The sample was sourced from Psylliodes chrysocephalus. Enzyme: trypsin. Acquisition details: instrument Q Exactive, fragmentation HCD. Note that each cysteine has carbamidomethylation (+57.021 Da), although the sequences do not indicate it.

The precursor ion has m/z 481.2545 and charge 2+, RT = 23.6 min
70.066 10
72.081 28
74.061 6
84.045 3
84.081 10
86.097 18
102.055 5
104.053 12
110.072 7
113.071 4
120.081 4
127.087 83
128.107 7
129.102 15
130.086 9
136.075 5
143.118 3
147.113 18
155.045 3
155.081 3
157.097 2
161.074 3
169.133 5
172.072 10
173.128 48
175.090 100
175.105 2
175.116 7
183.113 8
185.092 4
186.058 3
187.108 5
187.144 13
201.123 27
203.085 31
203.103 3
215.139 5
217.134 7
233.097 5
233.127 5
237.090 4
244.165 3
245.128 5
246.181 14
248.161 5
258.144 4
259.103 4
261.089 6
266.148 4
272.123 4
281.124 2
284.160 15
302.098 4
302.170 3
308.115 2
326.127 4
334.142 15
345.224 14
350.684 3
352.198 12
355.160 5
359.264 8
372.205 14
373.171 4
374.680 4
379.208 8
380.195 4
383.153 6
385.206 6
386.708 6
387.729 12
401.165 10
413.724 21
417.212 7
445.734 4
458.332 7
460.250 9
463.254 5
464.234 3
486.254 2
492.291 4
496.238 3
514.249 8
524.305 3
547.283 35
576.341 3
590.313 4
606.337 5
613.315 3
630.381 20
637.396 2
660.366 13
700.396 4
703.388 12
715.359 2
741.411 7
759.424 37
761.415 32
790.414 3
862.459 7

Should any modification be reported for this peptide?
No modification to report.

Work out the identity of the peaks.
147.11	y1 +K
246.18	y2 +V
359.26	y3 +I
458.33	y4 +V
630.38	y6 +GD
759.42	y7 +E
445.73	y8^2+ +M
203.09	b2 +AM
129.10	y1-18
130.09	y1-17
741.41	y7-18
175.09	a2
272.12	int GDV
302.10	int EGD
385.21	int GDVI
401.17	int EGDV
72.08	Imm-V
84.05	Imm-E-18
84.08	Imm-K-17
86.10	Imm-L/I
102.06	Imm-E
104.05	Imm-M

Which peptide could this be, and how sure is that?
AMEGDVIVK [0.99]

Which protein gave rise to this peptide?
Coronin (PSYICH_LOCUS3193, A0A9P0CIT1), residues 456 to 464.